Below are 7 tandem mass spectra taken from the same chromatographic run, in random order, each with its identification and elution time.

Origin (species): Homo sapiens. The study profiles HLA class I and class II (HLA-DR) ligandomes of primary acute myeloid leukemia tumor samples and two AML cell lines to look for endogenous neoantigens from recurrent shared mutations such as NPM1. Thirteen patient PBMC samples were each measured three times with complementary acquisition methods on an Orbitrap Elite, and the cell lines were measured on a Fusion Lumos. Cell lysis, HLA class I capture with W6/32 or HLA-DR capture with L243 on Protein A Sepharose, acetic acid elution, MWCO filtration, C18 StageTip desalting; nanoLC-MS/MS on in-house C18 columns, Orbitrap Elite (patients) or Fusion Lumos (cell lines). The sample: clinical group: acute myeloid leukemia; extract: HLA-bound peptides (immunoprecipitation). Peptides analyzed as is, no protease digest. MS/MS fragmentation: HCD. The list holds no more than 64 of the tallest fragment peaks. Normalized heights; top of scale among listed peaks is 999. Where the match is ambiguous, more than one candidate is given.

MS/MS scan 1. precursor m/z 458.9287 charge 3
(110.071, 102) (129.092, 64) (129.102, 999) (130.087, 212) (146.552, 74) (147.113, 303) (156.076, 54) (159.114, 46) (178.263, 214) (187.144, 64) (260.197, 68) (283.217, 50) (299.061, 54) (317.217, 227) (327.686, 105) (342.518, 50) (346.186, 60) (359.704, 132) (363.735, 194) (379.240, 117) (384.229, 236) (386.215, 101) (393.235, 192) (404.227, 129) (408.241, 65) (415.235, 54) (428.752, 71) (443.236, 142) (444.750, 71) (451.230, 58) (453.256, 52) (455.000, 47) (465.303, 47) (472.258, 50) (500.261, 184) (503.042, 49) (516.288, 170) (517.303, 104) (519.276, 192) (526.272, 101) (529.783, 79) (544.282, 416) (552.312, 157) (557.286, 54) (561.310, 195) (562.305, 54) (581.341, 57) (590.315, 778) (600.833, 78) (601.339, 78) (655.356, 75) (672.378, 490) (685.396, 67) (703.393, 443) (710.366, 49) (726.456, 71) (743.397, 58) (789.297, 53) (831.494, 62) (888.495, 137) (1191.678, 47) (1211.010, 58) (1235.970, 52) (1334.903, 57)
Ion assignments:
  147.11 y1 +K
  260.20 y2 +L
  317.22 y3 +G
  159.11 y3 2+
  519.28 y5 +SD
  590.32 y6 +A
  703.39 y7 +I
  831.49 y8 +K
  386.22 b3 +RTQ
  443.24 b4 +G
  544.28 b5 +T
  672.38 b6 +K
  393.24 b7 2+ +I
  428.75 b8 2+ +A
  529.78 b10 2+ +SD
  129.10 y1-H2O
  130.09 y1-NH3
  600.83 y12-H2O 2+
  526.27 b5-H2O
  655.36 b6-NH3
  327.69 b6-H2O 2+
  384.23 b7-H2O 2+
  516.29 a5
  453.26 precursor-NH3 3+
  601.34 y12-H2O 2+ M+1
Sequence: RTQGTKIASDGLK
Estimated probability: 99%
Next best: none close
Retention time: 22.8 min

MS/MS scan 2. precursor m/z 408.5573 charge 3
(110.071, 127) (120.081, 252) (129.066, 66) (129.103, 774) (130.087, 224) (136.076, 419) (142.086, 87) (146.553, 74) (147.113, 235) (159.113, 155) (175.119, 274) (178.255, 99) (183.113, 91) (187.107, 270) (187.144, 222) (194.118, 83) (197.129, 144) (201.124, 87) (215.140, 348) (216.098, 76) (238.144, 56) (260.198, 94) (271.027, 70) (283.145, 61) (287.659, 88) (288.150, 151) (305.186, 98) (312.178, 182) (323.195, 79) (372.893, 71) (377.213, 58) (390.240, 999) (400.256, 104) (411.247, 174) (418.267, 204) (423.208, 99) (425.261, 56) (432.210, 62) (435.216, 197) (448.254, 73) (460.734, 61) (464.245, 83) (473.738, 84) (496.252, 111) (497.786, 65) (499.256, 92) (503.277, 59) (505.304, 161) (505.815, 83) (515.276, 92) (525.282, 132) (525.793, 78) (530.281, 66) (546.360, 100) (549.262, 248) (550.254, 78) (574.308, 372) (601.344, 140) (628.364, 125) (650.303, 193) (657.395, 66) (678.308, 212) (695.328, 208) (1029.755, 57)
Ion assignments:
  147.11 y1 +K
  260.20 y2 +L
  418.27 y4 +GT
  546.36 y5 +K
  288.15 b2 +RM
  435.22 b3 +F
  549.26 b4 +N
  678.31 b5 +E
  432.21 b7 2+ +KG
  129.10 y1-H2O
  130.09 y1-NH3
  400.26 y4-H2O
  201.12 y4-NH3 2+
  657.40 y6-H2O
  525.28 y9-H2O 2+
  423.21 b7-H2O 2+
  473.74 b8-H2O 2+
  530.28 b9-H2O 2+
  120.08 immonium F
Sequence: RMFNEKGTLK
Estimated probability: 99%
Next best: none close
Retention time: 30.6 min

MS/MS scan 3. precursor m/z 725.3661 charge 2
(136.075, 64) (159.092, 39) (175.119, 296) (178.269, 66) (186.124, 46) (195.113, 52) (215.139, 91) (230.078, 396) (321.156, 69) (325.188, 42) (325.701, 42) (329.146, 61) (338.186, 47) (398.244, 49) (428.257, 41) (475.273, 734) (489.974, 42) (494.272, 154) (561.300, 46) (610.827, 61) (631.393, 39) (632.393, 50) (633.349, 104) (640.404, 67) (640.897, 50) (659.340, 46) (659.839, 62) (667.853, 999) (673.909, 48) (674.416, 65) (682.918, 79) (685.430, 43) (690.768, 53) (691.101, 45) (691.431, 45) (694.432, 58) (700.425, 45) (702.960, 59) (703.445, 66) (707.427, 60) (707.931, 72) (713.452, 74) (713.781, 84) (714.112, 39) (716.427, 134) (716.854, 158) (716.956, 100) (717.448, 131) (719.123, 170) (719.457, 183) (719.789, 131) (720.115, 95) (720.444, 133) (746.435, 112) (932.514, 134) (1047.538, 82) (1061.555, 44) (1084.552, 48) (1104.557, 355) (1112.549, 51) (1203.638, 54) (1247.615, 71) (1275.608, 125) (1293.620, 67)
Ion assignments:
  175.12 y1 +R
  338.19 y2 +Y
  494.27 y4 +GV
  475.27 y7 2+ +WLR
  561.30 y9 2+ +GD
  610.83 y10 2+ +V
  667.85 y11 2+ +N
  230.08 b2 +DN
  329.15 b3 +V
  1112.55 b10
  1275.61 b11 +Y
  321.16 y2-NH3
  633.35 y5-NH3
  746.44 y6-NH3
  932.51 y7-NH3
  1047.54 y8-NH3
  1104.56 y9-NH3
  1203.64 y10-NH3
  659.34 y11-NH3 2+
  1084.55 a10
  1247.62 a11
  716.85 precursor-NH3 2+
  136.08 immonium Y
  159.09 immonium W
  659.84 y11-NH3 2+ M+1
Sequence: DNVGDWLRGVYR
Estimated probability: 99%
Next best: none close
Retention time: 86.2 min

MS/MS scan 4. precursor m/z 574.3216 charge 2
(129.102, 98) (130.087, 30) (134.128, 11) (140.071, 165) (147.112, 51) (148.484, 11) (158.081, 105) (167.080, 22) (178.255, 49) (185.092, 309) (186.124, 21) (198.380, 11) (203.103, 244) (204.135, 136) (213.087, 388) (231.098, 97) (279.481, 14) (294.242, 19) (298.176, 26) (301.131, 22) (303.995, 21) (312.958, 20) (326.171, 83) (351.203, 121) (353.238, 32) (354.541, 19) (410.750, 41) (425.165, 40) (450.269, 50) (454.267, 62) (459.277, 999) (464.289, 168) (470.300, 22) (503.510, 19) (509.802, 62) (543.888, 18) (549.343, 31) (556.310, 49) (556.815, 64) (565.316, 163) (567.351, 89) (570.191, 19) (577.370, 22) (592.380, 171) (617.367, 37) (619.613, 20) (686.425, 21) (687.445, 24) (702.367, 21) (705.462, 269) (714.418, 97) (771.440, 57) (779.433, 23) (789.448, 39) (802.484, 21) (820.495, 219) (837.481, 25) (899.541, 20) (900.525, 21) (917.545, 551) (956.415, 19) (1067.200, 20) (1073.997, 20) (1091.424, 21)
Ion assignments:
  147.11 y1 +K
  204.14 y2 +G
  351.20 y3 +F
  464.29 y4 +L
  592.38 y5 +K
  705.46 y6 +I
  353.24 y6 2+
  820.50 y7 +D
  410.75 y7 2+
  917.55 y8 +P
  459.28 y8 2+
  509.80 y9 2+ +T
  231.10 b2 +ET
  129.10 y1-H2O
  130.09 y1-NH3
  186.12 y2-H2O
  802.48 y7-H2O
  899.54 y8-H2O
  900.53 y8-NH3
  450.27 y8-H2O 2+
  213.09 b2-H2O
  425.17 b4-H2O
  779.43 b7-H2O
  203.10 a2
  565.32 precursor-H2O 2+
  326.17 int. PDI
  454.27 int. PDIK
  470.30 int. DIKL
  567.35 int. PDIKL
  714.42 int. PDIKLF
Sequence: ETPDIKLFGK
Estimated probability: 99%
Next best: none close
Retention time: 65.0 min

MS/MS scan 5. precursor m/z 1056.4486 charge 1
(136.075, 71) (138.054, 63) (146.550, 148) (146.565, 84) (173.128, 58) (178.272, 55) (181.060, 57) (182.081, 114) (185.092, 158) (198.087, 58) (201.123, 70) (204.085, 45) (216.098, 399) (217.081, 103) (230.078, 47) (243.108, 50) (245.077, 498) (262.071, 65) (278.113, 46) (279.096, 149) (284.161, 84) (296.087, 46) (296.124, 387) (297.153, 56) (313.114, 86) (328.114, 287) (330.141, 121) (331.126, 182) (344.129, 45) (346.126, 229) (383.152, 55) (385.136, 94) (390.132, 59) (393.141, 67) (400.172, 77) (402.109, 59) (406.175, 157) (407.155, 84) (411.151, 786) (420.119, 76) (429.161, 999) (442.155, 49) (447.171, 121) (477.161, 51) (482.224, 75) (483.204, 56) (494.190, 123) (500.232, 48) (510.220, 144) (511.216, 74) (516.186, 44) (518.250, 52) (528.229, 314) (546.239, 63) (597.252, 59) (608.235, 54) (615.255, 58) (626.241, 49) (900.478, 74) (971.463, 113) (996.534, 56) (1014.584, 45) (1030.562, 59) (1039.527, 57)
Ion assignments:
  182.08 y1 +Y
  296.12 y2 +N
  511.22 y4 +SQ
  245.08 b2 +DE
  346.13 b3 +T
  447.17 b4 +T
  546.24 b5 +V
  278.11 y2-H2O
  406.18 y3-H2O
  494.19 y4-NH3
  429.16 b4-H2O
  528.23 b5-H2O
  615.26 b6-H2O
  217.08 a2
  330.14 int. SQN
  136.08 immonium Y
Sequence: DETTVSQNY
Estimated probability: 99%
Next best: none close
Retention time: 41.1 min

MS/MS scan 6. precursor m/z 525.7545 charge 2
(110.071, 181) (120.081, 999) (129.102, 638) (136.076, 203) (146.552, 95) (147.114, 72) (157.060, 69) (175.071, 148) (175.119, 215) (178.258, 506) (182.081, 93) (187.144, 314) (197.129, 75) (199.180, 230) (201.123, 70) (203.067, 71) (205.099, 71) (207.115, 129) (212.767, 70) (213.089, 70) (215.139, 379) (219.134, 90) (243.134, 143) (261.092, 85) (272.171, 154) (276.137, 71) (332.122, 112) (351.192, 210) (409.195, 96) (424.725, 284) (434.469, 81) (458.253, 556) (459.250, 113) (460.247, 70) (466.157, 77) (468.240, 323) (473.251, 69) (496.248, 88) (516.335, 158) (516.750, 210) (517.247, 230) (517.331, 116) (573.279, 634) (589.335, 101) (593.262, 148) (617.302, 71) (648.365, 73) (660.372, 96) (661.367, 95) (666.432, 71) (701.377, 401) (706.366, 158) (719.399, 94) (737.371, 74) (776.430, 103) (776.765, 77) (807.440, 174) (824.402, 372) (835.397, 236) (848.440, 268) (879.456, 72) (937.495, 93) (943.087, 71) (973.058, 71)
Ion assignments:
  175.12 y1 +R
  272.17 y2 +P
  458.25 y3 +W
  573.28 y4 +D
  701.38 y5 +K
  351.19 y5 2+
  848.44 y6 +F
  424.73 y6 2+
  468.24 y7 2+ +S
  203.07 b2 +DS
  593.26 b5 +FKD
  332.12 b3-H2O
  175.07 a2
  516.75 precursor-H2O 2+
  517.25 precursor-NH3 2+
  120.08 immonium F
Sequence: DSFKDWPR
Estimated probability: 99%
Next best: none close
Retention time: 54.4 min

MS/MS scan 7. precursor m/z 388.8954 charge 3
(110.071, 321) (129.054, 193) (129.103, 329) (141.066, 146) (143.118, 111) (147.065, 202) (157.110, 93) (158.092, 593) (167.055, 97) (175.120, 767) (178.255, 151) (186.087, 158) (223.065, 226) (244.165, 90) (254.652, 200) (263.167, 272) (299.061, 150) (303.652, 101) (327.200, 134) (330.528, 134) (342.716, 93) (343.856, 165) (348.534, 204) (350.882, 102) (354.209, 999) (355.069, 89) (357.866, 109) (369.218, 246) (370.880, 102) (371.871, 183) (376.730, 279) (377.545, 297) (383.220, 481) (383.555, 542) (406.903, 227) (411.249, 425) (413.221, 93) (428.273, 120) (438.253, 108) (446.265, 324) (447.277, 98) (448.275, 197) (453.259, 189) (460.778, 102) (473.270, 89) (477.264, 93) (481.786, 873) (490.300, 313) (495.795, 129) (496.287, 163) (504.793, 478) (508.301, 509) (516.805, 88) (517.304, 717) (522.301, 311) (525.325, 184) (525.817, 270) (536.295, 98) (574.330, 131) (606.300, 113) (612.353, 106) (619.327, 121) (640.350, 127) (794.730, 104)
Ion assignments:
  175.12 y1 +R
  428.27 y3 +PR
  525.33 y4 +P
  263.17 y4 2+
  327.20 y5 2+ +Q
  376.73 y6 2+ +V
  490.30 y8 2+ +AR
  525.82 y9 2+ +A
  350.88 y9 3+
  186.09 b2 +NA
  413.22 b4 +AR
  640.35 b6 +VQ
  157.11 y1-H2O
  411.25 y3-NH3
  508.30 y4-NH3
  254.65 y4-NH3 2+
  446.27 y7-NH3 2+
  481.79 y8-NH3 2+
  517.30 y9-NH3 2+
  158.09 a2
  383.22 precursor-NH3 3+
  383.56 precursor-NH3 3+ M+1
Sequence: NAARVQPPRR
Estimated probability: 99%
Next best: none close
Retention time: 13.5 min